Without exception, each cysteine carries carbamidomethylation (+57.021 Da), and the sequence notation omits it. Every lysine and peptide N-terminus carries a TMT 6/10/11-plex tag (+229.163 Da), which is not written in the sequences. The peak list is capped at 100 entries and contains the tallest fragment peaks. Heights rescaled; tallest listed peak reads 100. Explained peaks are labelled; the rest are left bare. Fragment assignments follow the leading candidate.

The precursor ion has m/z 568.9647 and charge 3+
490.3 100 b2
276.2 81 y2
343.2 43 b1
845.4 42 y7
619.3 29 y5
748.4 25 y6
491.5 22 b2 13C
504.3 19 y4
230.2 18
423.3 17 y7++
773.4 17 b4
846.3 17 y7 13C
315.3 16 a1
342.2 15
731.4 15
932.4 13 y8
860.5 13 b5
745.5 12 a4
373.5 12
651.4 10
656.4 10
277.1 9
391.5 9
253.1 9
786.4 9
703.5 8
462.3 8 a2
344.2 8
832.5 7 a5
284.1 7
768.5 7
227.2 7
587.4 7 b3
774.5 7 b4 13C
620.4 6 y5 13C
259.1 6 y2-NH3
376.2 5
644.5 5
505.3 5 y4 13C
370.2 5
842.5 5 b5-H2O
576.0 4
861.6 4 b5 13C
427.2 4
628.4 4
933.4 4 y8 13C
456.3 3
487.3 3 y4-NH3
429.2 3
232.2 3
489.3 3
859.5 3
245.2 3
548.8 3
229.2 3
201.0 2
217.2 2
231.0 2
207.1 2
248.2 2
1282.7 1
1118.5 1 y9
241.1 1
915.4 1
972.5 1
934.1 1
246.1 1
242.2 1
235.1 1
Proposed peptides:
1. IFPWSPEDIDTR (0.99)
Error: +0.1 ppm | Cleavages seen: 9 of 11 | Source protein: Pancreatic lipase-related protein 2 (Pnliprp2, P17892) | Location: 57-68 | Precursor neutral mass: 1703.872 Da

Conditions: The origin of the sample is Mus musculus. Digested with trypsin. Run on Orbitrap Eclipse. Low-resolution MS/MS; allow 0.5 m/z on fragment masses.